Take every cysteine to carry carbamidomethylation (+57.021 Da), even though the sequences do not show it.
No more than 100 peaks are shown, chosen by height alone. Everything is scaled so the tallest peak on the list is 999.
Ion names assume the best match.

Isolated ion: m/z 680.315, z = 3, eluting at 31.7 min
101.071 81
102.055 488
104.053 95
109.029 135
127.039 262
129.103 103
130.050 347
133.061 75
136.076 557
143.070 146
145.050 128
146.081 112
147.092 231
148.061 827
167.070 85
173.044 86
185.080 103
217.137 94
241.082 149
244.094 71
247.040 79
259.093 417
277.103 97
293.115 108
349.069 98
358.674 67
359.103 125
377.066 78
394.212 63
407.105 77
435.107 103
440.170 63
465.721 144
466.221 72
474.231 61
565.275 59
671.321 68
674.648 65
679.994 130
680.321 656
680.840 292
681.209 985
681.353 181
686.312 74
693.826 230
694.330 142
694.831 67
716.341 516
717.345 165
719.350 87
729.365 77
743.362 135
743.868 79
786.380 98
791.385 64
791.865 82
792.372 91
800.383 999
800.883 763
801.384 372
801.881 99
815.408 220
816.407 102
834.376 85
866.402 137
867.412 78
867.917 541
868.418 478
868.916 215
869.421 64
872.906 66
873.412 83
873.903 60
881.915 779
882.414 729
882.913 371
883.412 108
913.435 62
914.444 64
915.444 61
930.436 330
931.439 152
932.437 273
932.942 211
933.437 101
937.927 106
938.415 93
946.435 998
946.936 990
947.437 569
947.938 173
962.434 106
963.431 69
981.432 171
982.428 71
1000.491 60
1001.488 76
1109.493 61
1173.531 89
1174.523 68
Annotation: 148.061 is y1 +E; 277.103 is y2 +E; 440.170 is y3 +Y; 866.402 is y7; 981.432 is y8 +D; 1109.493 is y9 +Q; 716.341 is b6; 358.674 is b6++; 815.408 is b7 +V; 930.436 is b8 +D; 465.721 is b8++; 1173.531 is b10 +QD; 693.826 is b12++ +GR; 743.362 is b13++ +V; 800.383 is b14++ +N; 881.915 is b15++ +Y; 946.435 is b16++ +E; 130.050 is y1-H2O; 259.093 is y2-H2O; 791.865 is b14-NH3++; 872.906 is b15-H2O++; 937.927 is b16-NH3++; 217.137 is a2; 244.094 is internal DQ; 293.115 is internal YE; 101.071 is imm(Q); 102.055 is imm(E); 104.053 is imm(M); 136.076 is imm(Y); 466.221 is b8++ isotope; 694.330 is b12++ isotope; 694.831 is b12++ 2nd isotope; 717.345 is b6 isotope; 743.868 is b13++ isotope; 792.372 is b14-NH3++ isotope; 800.883 is b14++ isotope; 801.384 is b14++ 2nd isotope; 801.881 is b14++ 3rd isotope; 816.407 is b7 isotope; 867.412 is y7 isotope; 873.412 is b15-H2O++ isotope; 882.414 is b15++ isotope; 882.913 is b15++ 2nd isotope; 883.412 is b15++ 3rd isotope; 931.439 is b8 isotope; 946.936 is b16++ isotope; 947.437 is b16++ 2nd isotope; 947.938 is b16++ 3rd isotope; 982.428 is y8 isotope
Likeliest peptide: MIREADVDQDGRVNYEE
Est. probability: 0.99
Lower-ranked matches: none
PTMs: none; Chemical formula: C83H131N25O33S; Calculated monoisotopic mass: 2037.9062 Da; Intensity explained: 64%; Bond coverage: 10 of 16; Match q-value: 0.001; Protein: Calmodulin-like protein 5 (CALML5, Q9NZT1); Location: 122-138; Precursor neutral mass: 2037.923 Da

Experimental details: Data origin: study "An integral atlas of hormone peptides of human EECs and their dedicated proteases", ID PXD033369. The origin of the sample is Homo sapiens. Sample details: genotype: CPE knockout. The experiment did not involve protease digestion of the sample. MS/MS acquired on Orbitrap Exploris 480.